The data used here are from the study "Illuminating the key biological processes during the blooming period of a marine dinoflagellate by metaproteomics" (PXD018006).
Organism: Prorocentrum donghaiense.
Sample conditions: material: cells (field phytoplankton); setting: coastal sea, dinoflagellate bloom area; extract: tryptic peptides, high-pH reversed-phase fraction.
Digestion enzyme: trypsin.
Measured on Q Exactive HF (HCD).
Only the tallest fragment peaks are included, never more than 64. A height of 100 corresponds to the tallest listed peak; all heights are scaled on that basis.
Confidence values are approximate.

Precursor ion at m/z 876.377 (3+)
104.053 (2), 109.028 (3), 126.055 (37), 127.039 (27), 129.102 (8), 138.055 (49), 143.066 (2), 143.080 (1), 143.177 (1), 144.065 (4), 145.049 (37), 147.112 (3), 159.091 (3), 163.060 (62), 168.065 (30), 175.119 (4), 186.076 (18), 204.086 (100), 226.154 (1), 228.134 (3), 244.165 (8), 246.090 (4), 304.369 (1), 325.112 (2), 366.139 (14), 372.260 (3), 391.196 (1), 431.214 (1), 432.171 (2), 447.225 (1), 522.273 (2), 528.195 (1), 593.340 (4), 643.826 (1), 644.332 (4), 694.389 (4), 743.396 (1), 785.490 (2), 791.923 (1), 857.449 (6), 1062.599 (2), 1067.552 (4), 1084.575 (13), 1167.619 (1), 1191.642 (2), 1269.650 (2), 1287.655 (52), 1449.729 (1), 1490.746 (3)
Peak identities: y1 at 175.119, y5 at 593.340, y6 at 694.389, y7 at 857.449, b2 at 228.134, b3 at 391.196, oxonium HexNAc fragment at 138.055, oxonium HexNAc fragment at 144.065, oxonium HexNAc-2H2O at 168.065, oxonium HexNAc-H2O at 186.076, oxonium HexNAc at 204.086, oxonium HexHexNAc at 366.139, oxonium Hex2HexNAc at 528.195, Y1²⁺ at 644.332, Y0 at 1084.575, Y1 at 1287.655, Y2 at 1490.746
Matches:
1. LN(+1540.53)YTGTFIR picked at isotope +2 [90%]
PTMs: an N-glycan of composition HexNAc2Hex7 on N2
Monoisotopic mass: 2624.0998 Da
Cleavages seen: 4 of 8
Precursor neutral mass: 2626.109 Da (M+2 peak)
Residues whose order the peaks leave open: L1-N2, G5-I8